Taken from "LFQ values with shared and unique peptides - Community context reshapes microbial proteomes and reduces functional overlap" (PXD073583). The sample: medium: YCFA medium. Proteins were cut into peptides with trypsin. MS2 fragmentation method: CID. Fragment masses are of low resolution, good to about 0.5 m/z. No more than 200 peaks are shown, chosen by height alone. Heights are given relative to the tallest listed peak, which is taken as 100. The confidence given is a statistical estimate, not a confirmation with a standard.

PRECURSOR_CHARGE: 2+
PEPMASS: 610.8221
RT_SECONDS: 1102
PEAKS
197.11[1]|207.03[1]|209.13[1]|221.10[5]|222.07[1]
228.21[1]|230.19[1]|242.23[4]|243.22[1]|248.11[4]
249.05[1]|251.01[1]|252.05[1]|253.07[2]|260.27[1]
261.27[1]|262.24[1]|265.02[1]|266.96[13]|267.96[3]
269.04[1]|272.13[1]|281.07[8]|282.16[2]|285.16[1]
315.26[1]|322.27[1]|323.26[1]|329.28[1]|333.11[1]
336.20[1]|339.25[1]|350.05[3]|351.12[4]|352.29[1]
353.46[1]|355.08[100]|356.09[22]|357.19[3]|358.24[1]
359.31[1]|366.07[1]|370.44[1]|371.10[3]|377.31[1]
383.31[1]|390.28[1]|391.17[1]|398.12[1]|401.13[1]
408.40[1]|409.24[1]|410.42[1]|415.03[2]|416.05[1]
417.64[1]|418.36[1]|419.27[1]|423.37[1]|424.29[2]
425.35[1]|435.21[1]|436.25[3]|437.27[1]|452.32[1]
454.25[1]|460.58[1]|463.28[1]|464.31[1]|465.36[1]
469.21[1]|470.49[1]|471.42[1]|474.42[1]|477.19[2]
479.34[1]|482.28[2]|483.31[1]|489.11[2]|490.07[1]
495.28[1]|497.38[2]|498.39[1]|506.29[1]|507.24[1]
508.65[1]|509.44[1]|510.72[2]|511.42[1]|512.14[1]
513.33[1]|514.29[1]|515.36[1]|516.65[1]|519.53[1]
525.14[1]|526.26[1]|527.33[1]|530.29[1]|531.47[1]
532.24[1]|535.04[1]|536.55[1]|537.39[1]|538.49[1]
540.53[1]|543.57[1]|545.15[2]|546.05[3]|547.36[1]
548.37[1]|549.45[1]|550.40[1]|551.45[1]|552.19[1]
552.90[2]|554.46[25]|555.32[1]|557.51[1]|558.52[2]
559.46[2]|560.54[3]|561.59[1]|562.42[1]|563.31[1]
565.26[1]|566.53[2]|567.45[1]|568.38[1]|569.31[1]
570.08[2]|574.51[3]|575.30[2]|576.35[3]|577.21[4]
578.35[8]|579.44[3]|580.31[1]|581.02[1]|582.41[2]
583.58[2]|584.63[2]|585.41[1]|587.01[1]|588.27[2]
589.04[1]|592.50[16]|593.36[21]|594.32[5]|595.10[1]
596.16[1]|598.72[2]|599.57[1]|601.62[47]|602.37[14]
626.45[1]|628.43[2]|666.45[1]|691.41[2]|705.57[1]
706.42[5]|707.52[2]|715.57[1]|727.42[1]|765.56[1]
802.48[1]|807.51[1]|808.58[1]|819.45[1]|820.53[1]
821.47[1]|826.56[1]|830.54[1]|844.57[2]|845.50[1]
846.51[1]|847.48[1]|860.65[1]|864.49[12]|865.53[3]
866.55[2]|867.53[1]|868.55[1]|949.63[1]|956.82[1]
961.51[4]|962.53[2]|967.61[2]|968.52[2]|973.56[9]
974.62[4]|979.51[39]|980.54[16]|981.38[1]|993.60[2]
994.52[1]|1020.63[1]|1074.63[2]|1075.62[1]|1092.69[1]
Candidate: IKDGTLSEETK
Confidence: very strong
Elemental formula: C51H89N13O21
Precursor error: +0.0 ppm
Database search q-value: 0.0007
Taxon: Butyrivibrio fibrisolvens
Observed mass: 1219.630 Da
Interpreted peaks: 242.23: b2; 248.11: y2; 497.38: b5-18; 498.39: b5-18 M+1; 554.46: y10^2; 576.35: y5-17; 593.36: y5; 594.32: y5 M+1; 601.62: p-18^2; 706.42: y6; 707.52: y6 M+1; 864.49: y8; 865.53: y8 M+1; 961.51: y9-18; 962.53: y9-18 M+1; 973.56: b9; 974.62: b9 M+1; 979.51: y9; 980.54: y9 M+1